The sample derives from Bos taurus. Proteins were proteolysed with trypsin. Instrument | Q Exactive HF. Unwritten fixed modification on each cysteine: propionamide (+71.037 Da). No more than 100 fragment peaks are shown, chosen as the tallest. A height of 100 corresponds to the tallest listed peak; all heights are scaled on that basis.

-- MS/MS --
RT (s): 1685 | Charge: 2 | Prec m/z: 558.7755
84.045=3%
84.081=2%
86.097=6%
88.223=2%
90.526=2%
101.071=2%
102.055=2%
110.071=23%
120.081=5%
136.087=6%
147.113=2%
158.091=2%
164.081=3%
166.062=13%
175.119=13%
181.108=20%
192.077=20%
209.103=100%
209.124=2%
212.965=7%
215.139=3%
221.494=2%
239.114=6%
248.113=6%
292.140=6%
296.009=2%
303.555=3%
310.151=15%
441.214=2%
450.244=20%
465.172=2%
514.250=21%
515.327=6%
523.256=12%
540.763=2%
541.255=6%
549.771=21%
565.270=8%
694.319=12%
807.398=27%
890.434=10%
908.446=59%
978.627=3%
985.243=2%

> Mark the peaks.
mz,ion
175.119,y1 +R
450.244,y3 +FQ
565.270,y4 +D
694.319,y5 +E
807.398,y6 +L
908.446,y7 +T
523.256,y8²⁺ +H
209.103,b2 +AH
310.151,b3 +T
158.091,y1-NH3
890.434,y7-H2O
514.250,y8-H2O²⁺
292.140,b3-H2O
181.108,a2
549.771,parent-H2O²⁺
215.139,internal TL
239.114,internal HT
84.045,Imm-E-H2O
86.097,Imm-L/I
101.071,Imm-Q
102.055,Imm-E
110.071,Imm-H
120.081,Imm-F

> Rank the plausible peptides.
1. AHTLEDFQR (confidence 99%)

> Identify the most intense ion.
You are looking at b2 at m/z 209.103, which corresponds to the first 2 residues (AH), charge 1+.

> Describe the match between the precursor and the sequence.
Theoretical m/z = 558.7753, thus error = +0.4 ppm.

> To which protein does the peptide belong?
3-hydroxyacyl-CoA dehydrogenase type-2 (HSD17B10, O02691), residues 108 to 116.